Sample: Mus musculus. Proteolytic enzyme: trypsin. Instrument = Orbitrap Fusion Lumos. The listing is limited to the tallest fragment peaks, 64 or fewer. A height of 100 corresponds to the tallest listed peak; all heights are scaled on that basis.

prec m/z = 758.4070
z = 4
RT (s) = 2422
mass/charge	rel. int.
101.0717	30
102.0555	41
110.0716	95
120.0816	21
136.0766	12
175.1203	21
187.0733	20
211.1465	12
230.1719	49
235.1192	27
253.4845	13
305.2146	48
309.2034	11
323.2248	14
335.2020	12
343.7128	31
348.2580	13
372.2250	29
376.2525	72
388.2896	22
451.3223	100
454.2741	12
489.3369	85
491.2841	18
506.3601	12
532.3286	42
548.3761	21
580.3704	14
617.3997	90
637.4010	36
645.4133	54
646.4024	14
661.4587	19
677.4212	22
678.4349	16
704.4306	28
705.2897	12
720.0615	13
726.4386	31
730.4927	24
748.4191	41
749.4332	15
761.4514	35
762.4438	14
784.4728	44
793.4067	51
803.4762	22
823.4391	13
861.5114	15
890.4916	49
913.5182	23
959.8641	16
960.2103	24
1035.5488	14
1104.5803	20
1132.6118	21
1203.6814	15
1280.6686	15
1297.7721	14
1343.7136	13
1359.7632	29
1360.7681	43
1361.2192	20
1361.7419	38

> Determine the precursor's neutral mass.
3029.599 Da, where the mass equals 4 times (m/z − 1.00728).

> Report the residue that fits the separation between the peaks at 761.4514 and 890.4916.
The gap amounts to 129.0402; the matching residue is glutamate (E) at residue mass 129.0426.

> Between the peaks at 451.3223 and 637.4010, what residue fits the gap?
The two peaks differ by 186.0787; this matches tryptophan (W), residue mass 186.0793.

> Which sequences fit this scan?
[TMTpro]-ALQSGEAGGGLSLPHAETHEFWK[TMTpro]
Certainty: 0.99
Also possible: none found

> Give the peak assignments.
y1 at 451.3223; y2 at 637.4010; y3 at 784.4728; y4 at 913.5182; y7 at 1280.6686; y10++ at 793.4067; y16++ at 1035.5488; b1 at 376.2525; b2 at 489.3369; b3 at 617.3997; b4 at 704.4306; b5 at 761.4514; b6 at 890.4916; b10 at 1132.6118; a1 at 348.2580; int GE at 187.0733; int LP at 211.1465; int PH at 235.1192; Imm-Q at 101.0717; Imm-E at 102.0555; Imm-H at 110.0716; Imm-F at 120.0816; tag ion at 305.2146

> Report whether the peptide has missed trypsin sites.
No.

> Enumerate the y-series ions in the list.
y1, y2, y3, y4, y7, y10 and y16.